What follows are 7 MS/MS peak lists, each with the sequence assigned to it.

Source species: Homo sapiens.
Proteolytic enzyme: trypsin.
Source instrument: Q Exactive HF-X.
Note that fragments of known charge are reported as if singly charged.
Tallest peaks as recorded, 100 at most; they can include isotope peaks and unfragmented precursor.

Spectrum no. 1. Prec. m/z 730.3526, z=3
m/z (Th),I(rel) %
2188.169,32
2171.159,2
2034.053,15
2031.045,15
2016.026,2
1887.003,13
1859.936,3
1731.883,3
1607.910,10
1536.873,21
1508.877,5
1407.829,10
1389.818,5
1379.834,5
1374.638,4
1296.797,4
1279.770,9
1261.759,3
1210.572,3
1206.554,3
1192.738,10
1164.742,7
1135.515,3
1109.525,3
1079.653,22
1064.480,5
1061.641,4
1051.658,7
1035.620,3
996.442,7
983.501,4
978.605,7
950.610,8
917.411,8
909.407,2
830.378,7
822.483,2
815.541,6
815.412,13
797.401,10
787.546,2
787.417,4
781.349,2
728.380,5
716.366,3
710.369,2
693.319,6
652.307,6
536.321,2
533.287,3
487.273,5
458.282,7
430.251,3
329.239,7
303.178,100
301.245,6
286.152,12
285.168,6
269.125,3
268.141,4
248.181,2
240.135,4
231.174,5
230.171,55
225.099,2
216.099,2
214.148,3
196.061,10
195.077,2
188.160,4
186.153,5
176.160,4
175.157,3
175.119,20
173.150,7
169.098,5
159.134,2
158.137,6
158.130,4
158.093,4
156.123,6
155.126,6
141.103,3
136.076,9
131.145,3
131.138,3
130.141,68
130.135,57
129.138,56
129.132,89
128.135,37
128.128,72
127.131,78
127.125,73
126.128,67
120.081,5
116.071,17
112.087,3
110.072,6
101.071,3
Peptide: (tmt)-AEGPSGSPAAAFSHC(cam)VC(cam)VR
Probability: 0.99
Measured neutral mass: 2188.036 Da
Fragment ions: 110.072 = imm. H; 112.087 = imm. R-NH3; 120.081 = imm. F; 126.128 = reporter; 127.125 = reporter; 127.131 = reporter; 128.128 = reporter; 128.135 = reporter; 129.132 = reporter; 129.138 = reporter; 130.135 = reporter; 130.141 = reporter; 131.138 = reporter; 131.145 = reporter; 158.093 = y1-NH3; 175.119 = y1; 230.171 = intact tag; 231.174 = intact tag isotope; 430.251 = b2; 487.273 = b3; 533.287 = y4; 693.319 = y5; 710.369 = b6-H2O; 728.380 = b6; 787.417 = a7; 797.401 = b7-H2O; 815.412 = b7; 830.378 = y6; 917.411 = y7; 983.501 = b9; 1064.480 = y8; 1135.515 = y9; 1206.554 = y10; 1374.638 = y12

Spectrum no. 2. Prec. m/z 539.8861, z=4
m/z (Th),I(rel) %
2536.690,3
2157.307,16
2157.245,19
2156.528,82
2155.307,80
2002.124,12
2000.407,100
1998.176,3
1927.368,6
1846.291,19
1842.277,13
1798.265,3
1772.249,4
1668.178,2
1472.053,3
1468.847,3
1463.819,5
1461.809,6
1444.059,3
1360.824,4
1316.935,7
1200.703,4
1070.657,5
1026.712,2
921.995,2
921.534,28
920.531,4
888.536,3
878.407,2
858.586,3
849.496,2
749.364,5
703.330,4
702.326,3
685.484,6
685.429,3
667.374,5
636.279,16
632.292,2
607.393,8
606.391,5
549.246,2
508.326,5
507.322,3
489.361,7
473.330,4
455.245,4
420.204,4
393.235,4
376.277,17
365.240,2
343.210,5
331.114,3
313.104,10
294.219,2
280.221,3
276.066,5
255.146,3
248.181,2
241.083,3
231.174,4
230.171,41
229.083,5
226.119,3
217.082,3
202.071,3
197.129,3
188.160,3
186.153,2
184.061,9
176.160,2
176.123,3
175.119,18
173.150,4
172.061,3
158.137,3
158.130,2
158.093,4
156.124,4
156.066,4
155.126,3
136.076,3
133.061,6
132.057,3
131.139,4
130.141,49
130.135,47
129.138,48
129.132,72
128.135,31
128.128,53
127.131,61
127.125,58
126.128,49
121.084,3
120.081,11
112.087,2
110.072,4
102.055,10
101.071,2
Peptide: (tmt)-K(tmt)GK(tmt)LK(tmt)PVIK(tmt)
Probability: 0.90
Measured neutral mass: 2155.515 Da
Fragment ions: 126.128 = reporter; 127.125 = reporter; 127.131 = reporter; 128.128 = reporter; 128.135 = reporter; 129.132 = reporter; 129.138 = reporter; 130.135 = reporter; 130.141 = reporter; 131.139 = reporter; 230.171 = intact tag; 231.174 = intact tag isotope; 294.219 = b1 2+; 376.277 = y1; 489.361 = y2; 685.484 = y4; 1444.059 = a5; 1472.053 = b5; 1668.178 = b7; 2156.528 = prec

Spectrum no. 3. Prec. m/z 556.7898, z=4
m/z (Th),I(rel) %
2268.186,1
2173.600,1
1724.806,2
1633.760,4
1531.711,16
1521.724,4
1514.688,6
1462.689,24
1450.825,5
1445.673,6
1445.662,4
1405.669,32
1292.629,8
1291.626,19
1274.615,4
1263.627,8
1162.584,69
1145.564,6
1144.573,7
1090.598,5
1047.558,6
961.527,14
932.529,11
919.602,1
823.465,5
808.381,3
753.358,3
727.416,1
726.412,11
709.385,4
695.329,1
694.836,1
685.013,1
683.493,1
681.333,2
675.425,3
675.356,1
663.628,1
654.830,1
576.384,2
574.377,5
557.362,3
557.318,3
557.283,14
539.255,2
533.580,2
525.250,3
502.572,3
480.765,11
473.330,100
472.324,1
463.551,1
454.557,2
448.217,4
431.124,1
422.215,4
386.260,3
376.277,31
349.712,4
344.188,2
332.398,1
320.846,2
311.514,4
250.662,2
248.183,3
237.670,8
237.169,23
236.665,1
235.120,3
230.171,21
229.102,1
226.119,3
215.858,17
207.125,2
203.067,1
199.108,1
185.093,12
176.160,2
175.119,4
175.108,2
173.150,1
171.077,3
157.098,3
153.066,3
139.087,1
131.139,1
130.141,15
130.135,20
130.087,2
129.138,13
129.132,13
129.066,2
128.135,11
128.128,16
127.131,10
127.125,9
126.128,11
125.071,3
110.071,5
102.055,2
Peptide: (tmt)-NRPEPHSDENGSTTPK(tmt)
Probability: 0.99
Measured neutral mass: 2223.130 Da
Fragment ions: 102.055 = imm. E; 110.071 = imm. H; 126.128 = reporter; 127.125 = reporter; 127.131 = reporter; 128.128 = reporter; 128.135 = reporter; 129.132 = reporter; 129.138 = reporter; 130.135 = reporter; 130.141 = reporter; 131.139 = reporter; 199.108 = internal TP; 203.067 = internal SD; 207.125 = internal PH-CO; 230.171 = intact tag; 235.120 = internal PH; 237.169 = y2 2+; 237.670 = y2 2+ isotope; 250.662 = b2 2+; 320.846 = b6 3+; 376.277 = y1; 472.324 = a2; 473.330 = y2; 480.765 = b6 2+; 574.377 = y3; 675.425 = y4; 709.385 = b4-NH3; 726.412 = b4; 727.416 = b4 isotope; 823.465 = b5; 1047.558 = b7; 1144.573 = b8-H2O; 1162.584 = b8; 1263.627 = a9; 1291.626 = b9; 1292.629 = b9 isotope; 1405.669 = b10; 1445.662 = b11-NH3; 1462.689 = b11; 1531.711 = b12-H2O

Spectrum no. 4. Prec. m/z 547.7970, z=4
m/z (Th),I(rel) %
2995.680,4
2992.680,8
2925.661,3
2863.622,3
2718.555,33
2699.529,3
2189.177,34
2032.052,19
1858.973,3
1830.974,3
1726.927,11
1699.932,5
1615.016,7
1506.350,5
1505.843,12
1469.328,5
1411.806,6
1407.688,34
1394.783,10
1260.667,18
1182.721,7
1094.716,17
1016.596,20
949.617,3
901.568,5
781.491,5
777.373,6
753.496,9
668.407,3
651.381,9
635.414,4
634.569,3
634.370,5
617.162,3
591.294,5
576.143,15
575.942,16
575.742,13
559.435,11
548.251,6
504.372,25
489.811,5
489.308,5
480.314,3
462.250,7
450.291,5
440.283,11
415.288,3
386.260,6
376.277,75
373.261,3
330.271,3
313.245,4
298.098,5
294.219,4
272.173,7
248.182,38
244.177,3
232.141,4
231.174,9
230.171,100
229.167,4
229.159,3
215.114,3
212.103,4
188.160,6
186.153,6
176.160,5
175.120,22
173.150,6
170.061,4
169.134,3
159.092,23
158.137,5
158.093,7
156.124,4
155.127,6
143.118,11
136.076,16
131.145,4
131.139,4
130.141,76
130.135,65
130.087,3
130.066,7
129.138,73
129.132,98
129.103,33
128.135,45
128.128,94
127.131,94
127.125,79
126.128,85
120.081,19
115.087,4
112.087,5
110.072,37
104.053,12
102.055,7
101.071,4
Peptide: (tmt)-ARPNIPVYRDWEMVGR
Probability: 0.99
Measured neutral mass: 2187.159 Da
Fragment ions: 102.055 = imm. E; 104.053 = imm. M; 112.087 = imm. R-NH3; 126.128 = reporter; 127.125 = reporter; 127.131 = reporter; 128.128 = reporter; 128.135 = reporter; 129.132 = reporter; 129.138 = reporter; 130.135 = reporter; 130.141 = reporter; 131.139 = reporter; 131.145 = reporter; 136.076 = imm. Y; 158.093 = y1-NH3; 159.092 = imm. W; 175.120 = y1; 215.114 = y2-NH3; 229.159 = b2 2+; 230.171 = intact tag; 231.174 = intact tag isotope; 232.141 = y2; 440.283 = b2-NH3; 462.250 = y4; 489.308 = b7 2+; 489.811 = b7 2+ isotope; 591.294 = y5; 651.381 = b4-NH3; 668.407 = b4; 753.496 = a5; 777.373 = y6; 781.491 = b5; 1394.783 = b10-NH3; 1407.688 = y11; 1411.806 = b10; 1726.927 = b12

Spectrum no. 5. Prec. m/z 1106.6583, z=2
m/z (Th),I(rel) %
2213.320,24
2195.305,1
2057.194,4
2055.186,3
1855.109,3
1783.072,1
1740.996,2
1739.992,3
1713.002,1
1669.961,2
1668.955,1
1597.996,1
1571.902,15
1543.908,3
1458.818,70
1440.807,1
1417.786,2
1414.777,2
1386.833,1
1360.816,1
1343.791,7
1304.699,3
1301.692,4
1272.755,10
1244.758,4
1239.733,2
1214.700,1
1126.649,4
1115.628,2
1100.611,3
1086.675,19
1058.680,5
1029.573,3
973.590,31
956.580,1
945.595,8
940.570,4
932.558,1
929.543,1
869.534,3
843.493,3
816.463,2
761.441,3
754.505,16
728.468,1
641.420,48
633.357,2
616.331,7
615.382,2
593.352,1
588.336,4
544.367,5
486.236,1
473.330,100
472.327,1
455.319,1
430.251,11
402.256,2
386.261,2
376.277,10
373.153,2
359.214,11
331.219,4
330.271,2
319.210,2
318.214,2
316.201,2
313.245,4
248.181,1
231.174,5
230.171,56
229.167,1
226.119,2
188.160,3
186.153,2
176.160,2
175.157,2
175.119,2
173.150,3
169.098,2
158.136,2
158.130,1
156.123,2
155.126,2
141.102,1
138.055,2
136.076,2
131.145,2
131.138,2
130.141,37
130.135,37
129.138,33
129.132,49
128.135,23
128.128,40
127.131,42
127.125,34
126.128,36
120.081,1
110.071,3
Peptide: (tmt)-EAWK(tmt)IWADIPAPK(tmt)
Probability: 0.99
Measured neutral mass: 2211.302 Da
Fragment ions: 126.128 = reporter; 127.125 = reporter; 127.131 = reporter; 128.128 = reporter; 128.135 = reporter; 129.132 = reporter; 129.138 = reporter; 130.135 = reporter; 130.141 = reporter; 131.138 = reporter; 131.145 = reporter; 141.102 = internal PA-CO; 169.098 = internal PA; 230.171 = intact tag; 231.174 = intact tag isotope; 331.219 = a1; 359.214 = b1; 373.153 = internal WAD; 376.277 = y1; 402.256 = a2; 430.251 = b2; 455.319 = y2-H2O; 473.330 = y2; 486.236 = internal IWAD; 544.367 = y3; 588.336 = a3; 615.382 = internal AWK(tmt); 616.331 = b3; 641.420 = y4; 728.468 = internal AWK(tmt)I; 754.505 = y5; 869.534 = y6; 940.570 = y7; 945.595 = a4; 973.590 = b4; 1058.680 = a5; 1086.675 = b5; 1126.649 = y8; 1239.733 = y9; 1244.758 = a6; 1272.755 = b6; 1343.791 = b7; 1440.807 = b8-H2O; 1458.818 = b8; 1543.908 = a9; 1571.902 = b9; 1668.955 = b10; 1739.992 = b11; 1740.996 = b11 isotope; 1783.072 = y11

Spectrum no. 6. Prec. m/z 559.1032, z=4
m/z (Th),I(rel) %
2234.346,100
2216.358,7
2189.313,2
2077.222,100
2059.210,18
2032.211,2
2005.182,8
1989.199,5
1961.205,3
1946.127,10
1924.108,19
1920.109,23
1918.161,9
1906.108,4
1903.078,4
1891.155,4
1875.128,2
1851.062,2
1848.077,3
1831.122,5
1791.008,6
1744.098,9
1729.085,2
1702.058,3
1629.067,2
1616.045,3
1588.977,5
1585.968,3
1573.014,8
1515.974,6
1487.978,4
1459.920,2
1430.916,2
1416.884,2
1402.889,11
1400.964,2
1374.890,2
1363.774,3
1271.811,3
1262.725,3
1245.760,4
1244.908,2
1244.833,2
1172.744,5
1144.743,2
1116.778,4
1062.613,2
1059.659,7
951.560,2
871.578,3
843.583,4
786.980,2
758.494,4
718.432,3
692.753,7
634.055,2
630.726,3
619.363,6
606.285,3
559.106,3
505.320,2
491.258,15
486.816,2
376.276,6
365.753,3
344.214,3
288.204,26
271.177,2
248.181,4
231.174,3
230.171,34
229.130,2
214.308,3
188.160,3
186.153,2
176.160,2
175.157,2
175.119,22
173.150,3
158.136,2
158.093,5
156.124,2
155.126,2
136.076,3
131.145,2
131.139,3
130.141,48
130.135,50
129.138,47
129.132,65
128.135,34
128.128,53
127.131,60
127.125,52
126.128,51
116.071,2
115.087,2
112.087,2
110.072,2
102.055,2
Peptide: (tmt)-SLK(tmt)EK(tmt)ELVNEK(tmt)
Probability: 0.90
Measured neutral mass: 2232.384 Da
Fragment ions: 102.055 = imm. E; 126.128 = reporter; 127.125 = reporter; 127.131 = reporter; 128.128 = reporter; 128.135 = reporter; 129.132 = reporter; 129.138 = reporter; 130.135 = reporter; 130.141 = reporter; 131.139 = reporter; 131.145 = reporter; 230.171 = intact tag; 231.174 = intact tag isotope; 376.276 = y1; 505.320 = y2; 559.106 = prec 4+; 619.363 = y3; 718.432 = y4; 758.494 = b7 2+; 1374.890 = a6; 1402.889 = b6; 1487.978 = a7; 1515.974 = b7; 1729.085 = b9

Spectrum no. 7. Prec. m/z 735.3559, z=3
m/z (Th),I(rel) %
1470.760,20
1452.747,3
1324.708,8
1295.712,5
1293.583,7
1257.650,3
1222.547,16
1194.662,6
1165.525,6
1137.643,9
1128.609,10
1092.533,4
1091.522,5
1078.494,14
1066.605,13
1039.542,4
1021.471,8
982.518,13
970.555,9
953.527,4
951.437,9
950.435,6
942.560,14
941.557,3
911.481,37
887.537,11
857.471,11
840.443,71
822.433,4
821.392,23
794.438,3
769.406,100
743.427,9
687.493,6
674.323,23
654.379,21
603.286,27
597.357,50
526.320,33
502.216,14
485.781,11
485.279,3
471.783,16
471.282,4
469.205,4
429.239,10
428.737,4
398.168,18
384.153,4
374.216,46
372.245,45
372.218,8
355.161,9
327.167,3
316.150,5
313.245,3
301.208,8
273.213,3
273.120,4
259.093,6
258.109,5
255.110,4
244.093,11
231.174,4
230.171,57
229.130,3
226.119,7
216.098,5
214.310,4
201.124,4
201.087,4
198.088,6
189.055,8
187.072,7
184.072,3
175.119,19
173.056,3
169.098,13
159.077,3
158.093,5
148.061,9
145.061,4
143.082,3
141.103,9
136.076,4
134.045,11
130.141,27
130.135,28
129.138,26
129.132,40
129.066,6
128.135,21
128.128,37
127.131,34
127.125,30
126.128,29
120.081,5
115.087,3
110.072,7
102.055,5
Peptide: (tmt)-AAPGAGDAAAGSGAEFAGGDGAAR
Probability: 0.99
Measured neutral mass: 2203.046 Da
Fragment ions: 102.055 = imm. E; 115.087 = internal AA-CO; 120.081 = imm. F; 126.128 = reporter; 127.125 = reporter; 127.131 = reporter; 128.128 = reporter; 128.135 = reporter; 129.066 = internal GA; 129.132 = reporter; 129.138 = reporter; 130.135 = reporter; 130.141 = reporter; 141.103 = internal AP-CO; 143.082 = internal AA; 145.061 = internal GS; 158.093 = y1-NH3; 159.077 = internal DA-CO; 169.098 = internal AP; 173.056 = internal GD; 175.119 = y1; 187.072 = internal DA; 198.088 = internal AGS-H2O; 201.087 = internal AE; 216.098 = internal AGS; 226.119 = internal APG; 229.130 = y2-NH3; 230.171 = intact tag; 231.174 = intact tag isotope; 244.093 = internal AGD; 258.109 = internal DAA; 273.120 = internal AGSG; 273.213 = a1; 301.208 = b1; 372.245 = b2; 374.216 = y4; 398.168 = internal PGAGD; 469.205 = internal PGAGDA; 526.320 = b4; 597.357 = b5; 603.286 = y7; 654.379 = b6; 674.323 = y8; 769.406 = b7; 821.392 = y9; 822.433 = b8-H2O; 840.443 = b8; 911.481 = b9; 950.435 = y10; 982.518 = b10; 1021.471 = y11; 1039.542 = b11; 1078.494 = y12; 1165.525 = y13; 1222.547 = y14; 1293.583 = y15